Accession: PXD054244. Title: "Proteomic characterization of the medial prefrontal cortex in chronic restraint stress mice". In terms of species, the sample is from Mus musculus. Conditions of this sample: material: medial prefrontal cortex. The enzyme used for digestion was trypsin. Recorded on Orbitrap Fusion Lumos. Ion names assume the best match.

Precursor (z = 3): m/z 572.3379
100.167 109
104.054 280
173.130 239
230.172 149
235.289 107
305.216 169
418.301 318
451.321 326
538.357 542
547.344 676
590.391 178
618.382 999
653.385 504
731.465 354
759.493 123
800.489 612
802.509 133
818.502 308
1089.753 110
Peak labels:
  451.321 y1
  538.357 y2
  653.385 y3
  418.301 b1
  547.344 b2
  618.382 b3
  731.465 b4
  818.502 b5
  800.489 b5-H2O
  590.391 a3
  104.054 imm(M)
  305.216 tag ion
Rank 1: (tmtpro)-LEAISIMDSK(tmtpro)
Assignment confidence: almost certain, 99%
Modified residues: a TMTpro tag on the N-terminus and a TMTpro tag on K10; Formula: C63[13C]14H133N13[15N]4O23S; Calculated monoisotopic mass: 1713.9832 Da; Intensity explained: 84%; Bond coverage: 8 of 9; Protein's organism: Mus musculus; Order not fixed by the main ion series: I6-M7